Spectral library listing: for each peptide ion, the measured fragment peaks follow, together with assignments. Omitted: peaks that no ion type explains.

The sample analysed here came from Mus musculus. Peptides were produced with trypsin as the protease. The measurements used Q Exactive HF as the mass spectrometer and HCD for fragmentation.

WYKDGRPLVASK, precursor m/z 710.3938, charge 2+
  129.103|1000 [y1-H2O]
  130.087|169 [y1-NH3]
  136.076|134 [imm(Y)]
  147.113|338 [y1]
  159.092|314 [imm(W)]
  185.165|561 [internal-LV-CO]
  213.160|293 [internal-LV]
  234.146|338 [y2]
  305.182|269 [y3]
  322.155|643 [a2]
  350.151|115 [b2]
  535.820|370 [y10++]
  584.817|181 [b10-H2O++]
  593.273|184 [b4]
  617.352|241 [y11++]
  701.385|170 [precursor-H2O++]
  701.879|452 [precursor-NH3++]
  806.388|116 [b6]
  827.510|572 [y8]
  942.536|567 [y9]
  1070.632|796 [y10]
  1168.633|202 [b10-H2O]
  1186.632|225 [b10]
  1233.685|157 [y11]
Confidence in the match: 0.99